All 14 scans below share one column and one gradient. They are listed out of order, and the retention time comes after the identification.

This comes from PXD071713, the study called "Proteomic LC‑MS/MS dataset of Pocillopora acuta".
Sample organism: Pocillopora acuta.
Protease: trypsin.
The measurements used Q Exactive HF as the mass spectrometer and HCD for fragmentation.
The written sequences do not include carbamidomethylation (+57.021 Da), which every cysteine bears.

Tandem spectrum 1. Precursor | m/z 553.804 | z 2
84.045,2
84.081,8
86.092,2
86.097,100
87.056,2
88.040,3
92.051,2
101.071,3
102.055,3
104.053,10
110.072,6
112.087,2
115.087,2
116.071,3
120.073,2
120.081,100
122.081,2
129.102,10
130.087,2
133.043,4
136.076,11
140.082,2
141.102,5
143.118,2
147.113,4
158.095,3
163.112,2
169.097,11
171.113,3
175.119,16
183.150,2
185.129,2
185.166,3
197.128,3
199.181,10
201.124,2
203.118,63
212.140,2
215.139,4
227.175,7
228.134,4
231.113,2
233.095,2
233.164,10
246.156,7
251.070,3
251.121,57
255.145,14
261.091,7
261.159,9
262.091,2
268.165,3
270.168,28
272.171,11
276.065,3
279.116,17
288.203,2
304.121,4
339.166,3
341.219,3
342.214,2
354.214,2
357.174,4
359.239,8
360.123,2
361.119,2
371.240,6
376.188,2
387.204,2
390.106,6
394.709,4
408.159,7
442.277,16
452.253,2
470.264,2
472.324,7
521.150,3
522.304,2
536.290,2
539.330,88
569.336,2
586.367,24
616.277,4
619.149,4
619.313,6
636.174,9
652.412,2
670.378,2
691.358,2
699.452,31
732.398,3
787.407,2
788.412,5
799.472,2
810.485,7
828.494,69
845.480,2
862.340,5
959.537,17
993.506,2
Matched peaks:
ion	m/z
y1	175.119
y2	246.156
y3	359.239
y4	472.324
y5	586.367
y6	699.452
y7	828.494
y8	959.537
b2	279.116
b3	408.159
y1-NH3	158.095
y3-NH3	342.214
y5-NH3	569.336
y7-H2O	810.485
a2	251.121
int. LA	185.129
int. LN	228.134
int. ME-CO	233.095
int. ME	261.091
int. ELN-H2O	339.166
int. LNL	341.219
int. ELN	357.174
int. ELNL	470.264
imm(E-H2O)	84.045
imm(L/I)	86.097
imm(N)	87.056
imm(E)	102.055
imm(M)	104.053
imm(R-NH3)	112.087
imm(F)	120.081
Best hit: FMELNLLAR - very high, 99%
Probable co-eluting peptide: LICDNMDFIPAVPR (3+, m/z 554.28): b2 227.175, y2 272.171, y3 371.240, b3 387.204, y4 442.277, y5 539.330, b5 616.277, y6 652.412, b7 862.340
Eluted at 40.6 min

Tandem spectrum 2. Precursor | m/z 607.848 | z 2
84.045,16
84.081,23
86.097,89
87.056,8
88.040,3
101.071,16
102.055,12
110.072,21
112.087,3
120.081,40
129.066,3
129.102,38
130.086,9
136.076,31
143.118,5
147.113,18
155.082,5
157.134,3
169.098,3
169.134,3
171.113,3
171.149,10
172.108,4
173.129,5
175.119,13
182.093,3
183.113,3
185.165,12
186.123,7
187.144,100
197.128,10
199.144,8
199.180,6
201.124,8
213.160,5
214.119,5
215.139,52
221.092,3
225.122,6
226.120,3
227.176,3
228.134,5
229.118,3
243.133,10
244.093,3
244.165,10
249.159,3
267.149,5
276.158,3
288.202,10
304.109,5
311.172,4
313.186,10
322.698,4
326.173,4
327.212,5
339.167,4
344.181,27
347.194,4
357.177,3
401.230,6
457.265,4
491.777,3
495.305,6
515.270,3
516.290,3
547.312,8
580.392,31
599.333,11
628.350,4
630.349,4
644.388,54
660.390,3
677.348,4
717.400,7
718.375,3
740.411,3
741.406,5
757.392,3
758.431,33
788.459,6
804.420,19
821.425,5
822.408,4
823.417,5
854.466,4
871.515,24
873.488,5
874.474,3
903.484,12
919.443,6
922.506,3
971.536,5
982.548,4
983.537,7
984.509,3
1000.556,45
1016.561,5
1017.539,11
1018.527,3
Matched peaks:
ion	m/z
y1	175.119
y2	288.202
y6	758.431
y7	871.515
y8	1000.556
b2	215.139
b3	344.181
b4	457.265
y8-H2O	982.548
y8-NH3	983.537
y8-H2O++	491.777
b2-H2O	197.128
b3-H2O	326.173
a2	187.144
p-NH3++	599.333
imm(E-H2O)	84.045
imm(L/I)	86.097
imm(Q)	101.071
imm(E)	102.055
imm(R-NH3)	112.087
Best hit: TLELGVQWLR - very high, 99%
Eluted at 29.3 min

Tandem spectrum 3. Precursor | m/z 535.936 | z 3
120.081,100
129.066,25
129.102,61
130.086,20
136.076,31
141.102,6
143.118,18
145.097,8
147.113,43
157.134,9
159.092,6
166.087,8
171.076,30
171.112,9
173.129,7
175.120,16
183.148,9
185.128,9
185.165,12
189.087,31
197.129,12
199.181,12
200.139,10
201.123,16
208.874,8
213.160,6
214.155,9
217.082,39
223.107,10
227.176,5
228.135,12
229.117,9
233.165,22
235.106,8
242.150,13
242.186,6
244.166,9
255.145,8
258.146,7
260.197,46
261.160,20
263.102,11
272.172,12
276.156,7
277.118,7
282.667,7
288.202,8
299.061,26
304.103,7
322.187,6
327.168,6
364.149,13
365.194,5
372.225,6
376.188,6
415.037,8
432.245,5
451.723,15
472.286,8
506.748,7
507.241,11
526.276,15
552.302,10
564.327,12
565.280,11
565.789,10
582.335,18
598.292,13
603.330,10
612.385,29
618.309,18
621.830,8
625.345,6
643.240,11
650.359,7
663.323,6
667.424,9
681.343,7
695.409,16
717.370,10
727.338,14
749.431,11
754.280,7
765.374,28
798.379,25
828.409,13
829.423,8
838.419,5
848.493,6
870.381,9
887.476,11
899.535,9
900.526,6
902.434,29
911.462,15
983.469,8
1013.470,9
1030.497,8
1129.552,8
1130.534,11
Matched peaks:
ion	m/z
y1	147.113
y2	260.197
y4	432.245
y6	618.309
y7	765.374
y8	902.434
y8++	451.723
y9	1030.497
y10	1129.552
y10++	565.280
y11++	621.830
b2	217.082
b3	364.149
y1-H2O	129.102
y1-NH3	130.086
y2-H2O	242.186
y9-NH3	1013.470
y9-H2O++	506.748
y9-NH3++	507.241
a2	189.087
int. VQH	365.194
int. DFL	376.188
imm(F)	120.081
Best hit: TDFLVQHFGEGDLK - very high, 99%
Probable co-eluting peptide: LAGINPMSLR (2+, m/z 536.30): y1 175.120, b2 185.128, b3 242.150, y2 288.202, y5 603.330, y6 717.370, y8 887.476
Eluted at 33.2 min

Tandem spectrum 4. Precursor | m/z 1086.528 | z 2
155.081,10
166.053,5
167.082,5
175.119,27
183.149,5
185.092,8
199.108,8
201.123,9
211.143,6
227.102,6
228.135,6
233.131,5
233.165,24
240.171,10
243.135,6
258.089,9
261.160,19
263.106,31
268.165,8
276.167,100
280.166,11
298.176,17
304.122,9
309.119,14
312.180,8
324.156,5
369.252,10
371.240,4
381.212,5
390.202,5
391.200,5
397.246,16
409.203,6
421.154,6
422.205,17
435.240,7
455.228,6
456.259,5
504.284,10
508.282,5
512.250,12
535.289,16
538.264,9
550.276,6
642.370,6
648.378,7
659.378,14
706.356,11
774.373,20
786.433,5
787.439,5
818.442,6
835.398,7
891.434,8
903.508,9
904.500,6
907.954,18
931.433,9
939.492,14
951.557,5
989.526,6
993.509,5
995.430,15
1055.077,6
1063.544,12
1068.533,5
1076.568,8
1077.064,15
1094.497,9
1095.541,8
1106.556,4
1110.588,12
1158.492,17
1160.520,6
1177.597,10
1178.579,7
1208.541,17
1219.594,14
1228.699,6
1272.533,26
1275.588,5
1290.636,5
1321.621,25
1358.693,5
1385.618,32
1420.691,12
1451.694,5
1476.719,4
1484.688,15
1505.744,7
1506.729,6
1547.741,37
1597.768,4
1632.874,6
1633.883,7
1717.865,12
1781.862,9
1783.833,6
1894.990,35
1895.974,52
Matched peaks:
ion	m/z
y1	175.119
y2	312.180
y5	659.378
y7	903.508
y8	1063.544
y10	1290.636
y12	1547.741
y12++	774.373
y14	1717.865
y15++	907.954
b4	455.228
b5	512.250
y9-NH3	1160.520
Best hit: [-17.0265]-QFVPGLPCLNCPFPHIHR - high, 90%
Probable co-eluting peptide: FLEPSLVLNYCEGVDM[+15.9949]LR (2+, m/z 1086.03): b2 261.160, b3 390.202, y3 435.240, y6 706.356, y7 835.398, y8 995.430, y9 1158.492, y10 1272.533, y11 1385.618, y12 1484.688, y13 1597.768, y15 1781.862
Eluted at 44.3 min

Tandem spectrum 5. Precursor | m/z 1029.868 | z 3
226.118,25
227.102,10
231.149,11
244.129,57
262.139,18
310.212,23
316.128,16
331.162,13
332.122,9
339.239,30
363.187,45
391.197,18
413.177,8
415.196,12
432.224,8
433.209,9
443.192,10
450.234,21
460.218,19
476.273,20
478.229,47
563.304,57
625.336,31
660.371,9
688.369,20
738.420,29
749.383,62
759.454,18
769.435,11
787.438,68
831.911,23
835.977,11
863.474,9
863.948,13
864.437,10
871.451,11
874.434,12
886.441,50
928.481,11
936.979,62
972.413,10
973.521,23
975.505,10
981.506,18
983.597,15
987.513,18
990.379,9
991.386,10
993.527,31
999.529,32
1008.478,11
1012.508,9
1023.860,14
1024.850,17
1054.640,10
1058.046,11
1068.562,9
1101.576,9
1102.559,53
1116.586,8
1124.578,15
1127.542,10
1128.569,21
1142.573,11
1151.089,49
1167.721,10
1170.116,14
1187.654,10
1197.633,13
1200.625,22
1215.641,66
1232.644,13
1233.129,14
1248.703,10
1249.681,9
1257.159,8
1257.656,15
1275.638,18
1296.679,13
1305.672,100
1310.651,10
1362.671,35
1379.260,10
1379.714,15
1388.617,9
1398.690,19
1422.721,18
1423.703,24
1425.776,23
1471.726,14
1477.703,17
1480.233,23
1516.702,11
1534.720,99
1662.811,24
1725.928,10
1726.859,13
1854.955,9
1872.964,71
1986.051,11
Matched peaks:
ion	m/z
y2	262.139
y3	363.187
y4	476.273
y5	563.304
y6	749.383
y7	886.441
y8	999.529
y9	1128.569
y10	1275.638
y11	1362.671
y12	1477.703
y13	1534.720
y14	1662.811
y14++	831.911
y16	1872.964
y16++	936.979
y17	1986.051
y17++	993.527
y18++	1058.046
y19++	1151.089
y20++	1200.625
y21++	1257.159
y22++	1305.672
y24++	1422.721
y25++	1480.233
b2	244.129
b3	331.162
b4	478.229
b6	688.369
b7	787.438
b8	973.521
b9	1102.559
b10	1215.641
b12	1425.776
b15	1725.928
b15++	863.474
b19++	1101.576
b20++	1170.116
y8-H2O	981.506
y13-H2O	1516.702
y16-H2O	1854.955
y16-NH3++	928.481
y19-NH3++	1142.573
y22-H2O++	1296.679
y25-NH3++	1471.726
b2-H2O	226.118
b2-NH3	227.102
b4-H2O	460.218
b7-H2O	769.435
b10-H2O	1197.633
a4	450.234
a6	660.371
a10	1187.654
p-H2O+++	1023.860
int. PLV	310.212
int. WE	316.128
int. PLK	339.239
int. VWE	415.196
int. PLVWE	625.336
int. PLVWEL	738.420
y21++ M+1	1257.656
Best hit: KDSFPLVWELPLKGDSFELHWSITDK - very high, 99%
Eluted at 47.8 min

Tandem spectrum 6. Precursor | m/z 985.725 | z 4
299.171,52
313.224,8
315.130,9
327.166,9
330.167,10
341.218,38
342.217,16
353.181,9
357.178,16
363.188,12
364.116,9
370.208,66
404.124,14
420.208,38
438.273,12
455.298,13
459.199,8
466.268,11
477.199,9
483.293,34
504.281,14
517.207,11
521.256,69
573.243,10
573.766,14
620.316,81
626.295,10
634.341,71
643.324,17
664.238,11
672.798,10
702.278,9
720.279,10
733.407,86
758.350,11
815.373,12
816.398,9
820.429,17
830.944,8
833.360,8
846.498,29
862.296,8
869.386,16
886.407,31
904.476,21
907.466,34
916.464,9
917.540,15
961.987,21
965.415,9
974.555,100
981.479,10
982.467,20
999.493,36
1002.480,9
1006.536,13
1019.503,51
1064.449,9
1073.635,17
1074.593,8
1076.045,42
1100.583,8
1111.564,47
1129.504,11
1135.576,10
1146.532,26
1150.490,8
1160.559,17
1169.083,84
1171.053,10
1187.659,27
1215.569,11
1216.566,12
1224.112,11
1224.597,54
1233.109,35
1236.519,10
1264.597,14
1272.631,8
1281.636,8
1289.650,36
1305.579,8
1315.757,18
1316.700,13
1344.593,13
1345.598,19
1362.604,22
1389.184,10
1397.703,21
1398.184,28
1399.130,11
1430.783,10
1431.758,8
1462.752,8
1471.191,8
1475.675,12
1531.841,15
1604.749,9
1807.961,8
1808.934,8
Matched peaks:
ion	m/z
y3	363.188
y4	420.208
y5	521.256
y6	634.341
y7	733.407
y8	846.498
y9	917.540
y10	974.555
y12	1187.659
y13	1315.757
y14	1430.783
y15	1531.841
y16++	830.944
y17	1807.961
y17++	904.476
y18++	961.987
y19++	1019.503
y20++	1076.045
y21++	1111.564
y22++	1169.083
y23++	1233.109
y24++	1289.650
y27++	1471.191
b3	299.171
b4	370.208
b5	483.293
b6	643.324
b7	758.350
b8	886.407
b9	999.493
b10	1146.532
b12	1362.604
b13	1475.675
y22-NH3++	1160.559
y23-H2O++	1224.112
y23-NH3++	1224.597
y26-NH3++	1389.184
b4-NH3	353.181
b5-NH3	466.268
b6-NH3	626.295
b8-NH3	869.386
b9-NH3	982.467
b10-NH3	1129.504
b12-H2O	1344.593
a5	455.298
p-NH3++++	981.479
int. QDA	315.130
int. SEL	330.167
int. VGAI	341.218
int. DQL	357.178
int. M[+15.9949]SE	364.116
int. CDQ	404.124
int. NALC	459.199
int. LM[+15.9949]SE	477.199
int. LCDQ	517.207
b12-H2O M+1	1345.598
Best hit: ALNALCDQLM[+15.9949]SELQDALDDFETDKNVGAIVITGSEK - very high, 99%
Eluted at 57.6 min

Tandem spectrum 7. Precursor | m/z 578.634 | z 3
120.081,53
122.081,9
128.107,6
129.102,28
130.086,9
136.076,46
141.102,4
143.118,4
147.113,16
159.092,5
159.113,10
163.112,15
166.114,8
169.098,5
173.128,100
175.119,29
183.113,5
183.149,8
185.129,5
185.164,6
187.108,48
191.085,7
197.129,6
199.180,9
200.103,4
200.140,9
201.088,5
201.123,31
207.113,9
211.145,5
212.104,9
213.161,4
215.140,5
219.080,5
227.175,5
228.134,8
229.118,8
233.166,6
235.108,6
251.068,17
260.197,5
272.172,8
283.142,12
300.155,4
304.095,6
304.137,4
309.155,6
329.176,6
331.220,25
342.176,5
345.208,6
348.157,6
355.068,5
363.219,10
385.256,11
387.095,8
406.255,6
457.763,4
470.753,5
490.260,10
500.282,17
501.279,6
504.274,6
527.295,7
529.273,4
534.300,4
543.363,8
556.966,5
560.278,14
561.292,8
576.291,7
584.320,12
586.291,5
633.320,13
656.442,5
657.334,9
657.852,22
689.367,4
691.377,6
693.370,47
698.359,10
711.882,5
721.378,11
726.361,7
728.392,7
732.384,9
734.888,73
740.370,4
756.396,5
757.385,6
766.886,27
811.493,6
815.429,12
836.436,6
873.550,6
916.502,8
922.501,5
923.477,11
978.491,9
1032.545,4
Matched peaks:
ion	m/z
y1	175.119
y2	331.220
y2++	166.114
y7++	470.753
y8++	527.295
y9++	584.320
y10++	657.852
y11++	693.370
y12++	766.886
b2	201.123
b3	348.157
y4-NH3	576.291
y5-NH3	689.367
y6-NH3	836.436
y7-NH3	923.477
y12-CH4SO++	734.888
b2-H2O	183.113
a2	173.128
p-CH4SO+++	556.966
imm(F)	120.081
Best hit: SIM[+15.9949]AFNLSFLFDRR with an M+1 precursor - high, 90%
Probable co-eluting peptide: QNVPFAVYSSFSFIK (3+, m/z 578.63): y1 147.113, y2 260.197, b3 342.176, b6 657.334, y6 728.392, y7 815.429, y8 978.491
Eluted at 47.2 min

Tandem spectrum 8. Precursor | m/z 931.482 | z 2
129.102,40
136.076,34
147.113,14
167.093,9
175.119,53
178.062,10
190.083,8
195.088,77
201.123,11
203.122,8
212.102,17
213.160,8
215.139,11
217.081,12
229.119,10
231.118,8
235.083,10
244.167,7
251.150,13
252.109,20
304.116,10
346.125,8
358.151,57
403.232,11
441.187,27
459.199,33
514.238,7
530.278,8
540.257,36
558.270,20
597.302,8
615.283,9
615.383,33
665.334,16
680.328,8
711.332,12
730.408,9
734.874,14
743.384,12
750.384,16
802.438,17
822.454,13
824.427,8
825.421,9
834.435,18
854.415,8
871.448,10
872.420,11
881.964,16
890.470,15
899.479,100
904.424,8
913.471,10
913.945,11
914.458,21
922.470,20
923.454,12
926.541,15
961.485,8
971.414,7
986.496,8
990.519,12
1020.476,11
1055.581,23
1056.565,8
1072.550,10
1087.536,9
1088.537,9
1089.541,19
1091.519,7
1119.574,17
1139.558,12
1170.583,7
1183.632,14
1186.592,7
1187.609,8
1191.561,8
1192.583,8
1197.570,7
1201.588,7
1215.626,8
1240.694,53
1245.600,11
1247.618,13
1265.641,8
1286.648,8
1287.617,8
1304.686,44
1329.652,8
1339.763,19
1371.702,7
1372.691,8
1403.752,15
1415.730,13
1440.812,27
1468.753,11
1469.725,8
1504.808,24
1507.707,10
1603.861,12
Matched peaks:
ion	m/z
y1	175.119
y3	403.232
y5	615.383
y6	730.408
y8	990.519
y9	1119.574
y11	1304.686
y12	1403.752
y13	1504.808
y14++	834.435
b2	195.088
b3	358.151
b4	459.199
b5	558.270
b6	615.283
b7	743.384
b8	872.420
y11-CH4SO	1240.694
y12-CH4SO	1339.763
y13-CH4SO	1440.812
y14-CH4SO	1603.861
y14-CH4SO++	802.438
y14-H2O++	825.421
b4-H2O	441.187
b5-H2O	540.257
b8-H2O	854.415
a2	167.093
p-CH4SO++	899.479
p-H2O++	922.470
imm(Y)	136.076
Best hit: GHYTVGKEM[+15.9949]IDLVLDR - very high, 99%
Eluted at 29.1 min

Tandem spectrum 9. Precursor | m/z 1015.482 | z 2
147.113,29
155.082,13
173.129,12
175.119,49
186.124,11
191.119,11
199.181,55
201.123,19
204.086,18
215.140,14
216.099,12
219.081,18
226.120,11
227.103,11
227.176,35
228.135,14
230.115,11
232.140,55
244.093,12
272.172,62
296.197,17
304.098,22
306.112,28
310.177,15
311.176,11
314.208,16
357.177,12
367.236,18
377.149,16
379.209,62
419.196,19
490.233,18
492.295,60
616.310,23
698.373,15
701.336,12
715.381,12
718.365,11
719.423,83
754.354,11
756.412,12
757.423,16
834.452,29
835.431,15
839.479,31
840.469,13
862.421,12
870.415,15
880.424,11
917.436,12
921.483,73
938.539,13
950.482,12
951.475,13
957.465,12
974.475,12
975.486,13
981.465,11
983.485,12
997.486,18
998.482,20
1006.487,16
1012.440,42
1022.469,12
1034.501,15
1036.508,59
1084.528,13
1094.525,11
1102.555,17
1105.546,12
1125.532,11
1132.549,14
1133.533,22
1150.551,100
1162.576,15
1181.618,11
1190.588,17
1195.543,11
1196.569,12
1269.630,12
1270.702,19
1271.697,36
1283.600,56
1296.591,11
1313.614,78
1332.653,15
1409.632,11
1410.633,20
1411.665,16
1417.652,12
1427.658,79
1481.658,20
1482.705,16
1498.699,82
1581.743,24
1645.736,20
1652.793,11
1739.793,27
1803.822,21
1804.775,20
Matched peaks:
ion	m/z
y1	175.119
y2	232.140
y3	379.209
y4	492.295
y7	719.423
y8	834.452
y9	921.483
y10	1036.508
y11	1150.551
y12	1313.614
y13	1427.658
y14	1498.699
y15	1645.736
y17	1803.822
b2	227.176
b3	314.208
b8	880.424
y11-H2O	1132.549
y11-NH3	1133.533
y12-NH3	1296.591
y13-H2O	1409.632
y13-NH3	1410.633
y14-NH3	1481.658
y15-CH4SO	1581.743
y17-CH4SO	1739.793
b3-H2O	296.197
b4-H2O	367.236
b8-H2O	862.421
a2	199.181
p-CH4SO++	983.485
p-H2O++	1006.487
int. IS-CO	173.129
int. IS	201.123
int. AM[+15.9949]	219.081
int. GGI	228.135
int. SAM[+15.9949]	306.112
int. SAM[+15.9949]A	377.149
int. ISAM[+15.9949]	419.196
Best hit: IISAM[+15.9949]ANYNDSDGGILFGR - very high, 99%
Eluted at 35.3 min

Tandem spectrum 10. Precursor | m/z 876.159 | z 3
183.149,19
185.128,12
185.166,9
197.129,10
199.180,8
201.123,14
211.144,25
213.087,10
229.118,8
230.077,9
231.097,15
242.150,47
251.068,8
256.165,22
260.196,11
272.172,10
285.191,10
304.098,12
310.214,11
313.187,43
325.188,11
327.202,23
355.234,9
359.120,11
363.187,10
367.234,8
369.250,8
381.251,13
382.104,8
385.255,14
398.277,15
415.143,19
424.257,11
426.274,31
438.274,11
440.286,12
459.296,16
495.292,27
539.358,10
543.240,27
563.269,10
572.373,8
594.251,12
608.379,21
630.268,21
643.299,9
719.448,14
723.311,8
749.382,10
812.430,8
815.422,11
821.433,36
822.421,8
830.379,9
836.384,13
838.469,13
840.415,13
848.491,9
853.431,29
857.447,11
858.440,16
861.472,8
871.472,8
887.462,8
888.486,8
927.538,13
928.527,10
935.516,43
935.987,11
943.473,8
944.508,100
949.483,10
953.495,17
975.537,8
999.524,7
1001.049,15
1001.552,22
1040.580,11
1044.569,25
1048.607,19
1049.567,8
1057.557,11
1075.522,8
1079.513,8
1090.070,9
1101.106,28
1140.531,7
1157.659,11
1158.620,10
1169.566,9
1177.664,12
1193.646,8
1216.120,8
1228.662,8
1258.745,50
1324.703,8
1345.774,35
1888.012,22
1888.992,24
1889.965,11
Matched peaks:
ion	m/z
y2	260.196
y4	459.296
y5	572.373
y6	719.448
y7	848.491
y8	935.516
y9	1048.607
y11	1258.745
y12	1345.774
y15++	838.469
y17	1888.012
y17++	944.508
y18++	1001.049
y19++	1044.569
y20++	1101.106
y21++	1157.659
b3	242.150
b4	313.187
b5	426.274
b6	539.358
y16-NH3++	887.462
y17-NH3++	935.987
b7-H2O	608.379
a4	285.191
a5	398.277
int. AAL	256.165
int. VAAL	355.234
int. AALL	369.250
int. PDSDK	543.240
y18++ M+1	1001.552
Best hit: AVAALLSIPDSDKSPLLSEFLAQIK - very high, 99%
Eluted at 54.3 min

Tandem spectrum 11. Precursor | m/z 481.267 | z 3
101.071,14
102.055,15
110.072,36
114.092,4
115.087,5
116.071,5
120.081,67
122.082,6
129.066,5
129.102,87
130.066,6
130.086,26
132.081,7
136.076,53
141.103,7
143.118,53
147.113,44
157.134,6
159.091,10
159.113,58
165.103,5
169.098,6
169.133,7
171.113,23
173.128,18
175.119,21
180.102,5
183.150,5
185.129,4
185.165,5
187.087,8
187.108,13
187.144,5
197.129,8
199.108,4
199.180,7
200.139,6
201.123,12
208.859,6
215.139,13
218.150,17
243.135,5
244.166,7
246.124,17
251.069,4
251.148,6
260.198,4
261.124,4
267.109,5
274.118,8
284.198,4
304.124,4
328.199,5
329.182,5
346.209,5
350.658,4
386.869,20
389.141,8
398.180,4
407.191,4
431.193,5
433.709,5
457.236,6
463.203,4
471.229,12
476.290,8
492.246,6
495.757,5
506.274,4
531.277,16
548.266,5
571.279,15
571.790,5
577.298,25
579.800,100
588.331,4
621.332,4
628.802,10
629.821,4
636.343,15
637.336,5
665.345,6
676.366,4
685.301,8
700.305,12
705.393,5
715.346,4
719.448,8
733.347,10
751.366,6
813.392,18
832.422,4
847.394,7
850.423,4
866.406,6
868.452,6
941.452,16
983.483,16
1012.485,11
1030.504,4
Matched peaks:
ion	m/z
y1	147.113
y2	218.150
y3	346.209
y5	588.331
y8++	495.757
y9++	531.277
y10++	579.800
y10+++	386.869
y11++	636.343
b2	171.113
b3	284.198
b9	983.483
b9++	492.246
y1-H2O	129.102
y1-NH3	130.086
y2-H2O	200.139
y2-NH3	201.123
y3-H2O	328.199
y3-NH3	329.182
y10-NH3++	571.279
a2	143.118
int. PAMRDE	700.305
imm(Q)	101.071
imm(E)	102.055
Best hit: GIIPAMRDEIQAK - very high, 99%
Probable co-eluting peptide: SVSWDYKPEGFK (3+, m/z 481.57): b2 187.108, y5 577.298, y6 705.393, b7 866.406, y7 868.452
Eluted at 28.4 min

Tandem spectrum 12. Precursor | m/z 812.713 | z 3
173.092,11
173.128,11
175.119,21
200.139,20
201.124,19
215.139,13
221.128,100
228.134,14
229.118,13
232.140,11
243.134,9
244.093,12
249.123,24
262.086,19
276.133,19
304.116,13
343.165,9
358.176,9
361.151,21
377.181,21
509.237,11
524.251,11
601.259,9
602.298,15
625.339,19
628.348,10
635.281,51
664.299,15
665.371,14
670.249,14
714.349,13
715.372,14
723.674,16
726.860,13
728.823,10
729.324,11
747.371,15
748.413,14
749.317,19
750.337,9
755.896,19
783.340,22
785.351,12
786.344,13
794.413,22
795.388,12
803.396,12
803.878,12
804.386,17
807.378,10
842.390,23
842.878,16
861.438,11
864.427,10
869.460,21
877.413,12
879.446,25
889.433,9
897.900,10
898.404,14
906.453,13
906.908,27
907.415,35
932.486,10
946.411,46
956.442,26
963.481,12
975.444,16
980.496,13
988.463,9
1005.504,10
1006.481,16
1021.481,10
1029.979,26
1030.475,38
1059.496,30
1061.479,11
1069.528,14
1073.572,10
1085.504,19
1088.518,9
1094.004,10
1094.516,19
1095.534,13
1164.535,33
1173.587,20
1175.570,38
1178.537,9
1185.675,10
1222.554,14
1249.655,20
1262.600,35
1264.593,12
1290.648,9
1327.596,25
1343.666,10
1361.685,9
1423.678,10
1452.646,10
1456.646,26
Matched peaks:
ion	m/z
y6	635.281
y7	749.317
y8	877.413
y9	1006.481
y11	1164.535
y12	1327.596
y12++	664.299
y13	1456.646
y13++	728.823
y14++	785.351
y15++	842.878
y16++	907.415
y18++	1030.475
y19++	1094.516
b2	249.123
b3	377.181
b4	524.251
y9-H2O	988.463
y16-H2O++	898.404
y18-H2O++	1021.481
y19-H2O++	1085.504
a2	221.128
y13++ M+1	729.324
Best hit: TFQFVEDIEYGTEKNPGSSCK - high, 90%
Eluted at 32.8 min

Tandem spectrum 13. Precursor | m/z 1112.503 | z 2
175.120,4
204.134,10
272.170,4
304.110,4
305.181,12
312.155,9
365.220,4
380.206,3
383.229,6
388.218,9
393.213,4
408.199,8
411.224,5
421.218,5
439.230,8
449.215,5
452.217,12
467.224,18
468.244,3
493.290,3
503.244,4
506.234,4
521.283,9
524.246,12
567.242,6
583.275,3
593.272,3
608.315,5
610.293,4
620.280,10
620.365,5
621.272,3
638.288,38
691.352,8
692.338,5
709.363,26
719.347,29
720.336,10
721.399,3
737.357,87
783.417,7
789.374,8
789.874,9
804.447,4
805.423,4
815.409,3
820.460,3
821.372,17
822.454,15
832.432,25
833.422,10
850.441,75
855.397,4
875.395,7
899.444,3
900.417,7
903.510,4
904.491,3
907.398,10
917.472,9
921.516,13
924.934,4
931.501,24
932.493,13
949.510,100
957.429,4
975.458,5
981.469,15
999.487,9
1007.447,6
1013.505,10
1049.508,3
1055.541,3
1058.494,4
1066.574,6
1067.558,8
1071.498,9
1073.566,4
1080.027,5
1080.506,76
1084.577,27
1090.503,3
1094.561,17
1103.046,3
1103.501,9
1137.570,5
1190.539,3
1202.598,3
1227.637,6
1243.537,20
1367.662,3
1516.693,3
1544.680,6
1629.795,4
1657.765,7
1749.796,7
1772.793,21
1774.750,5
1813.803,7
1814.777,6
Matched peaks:
ion	m/z
y2	204.134
y3	305.181
y4	452.217
y5	567.242
y9	981.469
y10	1137.570
y12	1367.662
y14++	821.372
y16++	907.398
y18++	1007.447
b3	312.155
b4	411.224
b5	468.244
b6	583.275
b11	1243.537
b14	1544.680
b15	1657.765
b16	1772.793
y4-CH4SO	388.218
y5-CH4SO	503.244
y9-CH4SO	917.472
y14-CH4SO++	789.374
y16-CH4SO	1749.796
y16-CH4SO++	875.395
y18-CH4SO++	975.458
b4-H2O	393.213
a4	383.229
a14	1516.693
p-CH4SO++	1080.506
p-H2O++	1103.501
y14-CH4SO++ M+1	789.874
Best hit: [-17.0265]-QVTVGDCNTERPGFLDM[+15.9949]TGK - very high, 99%
Eluted at 30.4 min

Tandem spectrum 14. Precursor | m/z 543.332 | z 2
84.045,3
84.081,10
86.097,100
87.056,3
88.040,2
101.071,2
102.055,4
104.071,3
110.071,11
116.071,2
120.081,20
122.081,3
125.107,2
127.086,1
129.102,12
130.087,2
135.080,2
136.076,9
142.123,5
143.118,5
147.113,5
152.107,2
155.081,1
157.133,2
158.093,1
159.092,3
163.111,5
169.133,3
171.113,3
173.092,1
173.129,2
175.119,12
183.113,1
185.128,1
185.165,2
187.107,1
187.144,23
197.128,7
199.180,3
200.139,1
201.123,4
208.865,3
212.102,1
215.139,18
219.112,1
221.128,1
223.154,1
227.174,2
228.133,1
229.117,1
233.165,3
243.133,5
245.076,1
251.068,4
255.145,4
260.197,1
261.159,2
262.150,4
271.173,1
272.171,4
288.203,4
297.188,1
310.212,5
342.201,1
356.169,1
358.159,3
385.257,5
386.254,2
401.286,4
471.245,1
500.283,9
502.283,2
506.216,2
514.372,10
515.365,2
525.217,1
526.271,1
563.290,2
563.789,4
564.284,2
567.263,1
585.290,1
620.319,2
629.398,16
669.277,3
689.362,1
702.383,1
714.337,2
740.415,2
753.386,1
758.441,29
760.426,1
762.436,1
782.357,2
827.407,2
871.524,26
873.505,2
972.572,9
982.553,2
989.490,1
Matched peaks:
ion	m/z
y1	175.119
y2	288.203
y3	401.286
y4	514.372
y5	629.398
y6	758.441
y7	871.524
y8	972.572
b2	215.139
y1-NH3	158.093
b2-H2O	197.128
b3-H2O	310.212
a2	187.144
int. II-CO	199.180
int. DI-CO	201.123
int. II	227.174
int. DI	229.117
int. IE	243.133
int. ED	245.076
int. DII	342.201
int. IED	358.159
int. IEDI	471.245
imm(E-H2O)	84.045
imm(L/I)	86.097
imm(D)	88.040
imm(E)	102.055
Best hit: LTIEDIILR - very high, 99%
Eluted at 44.3 min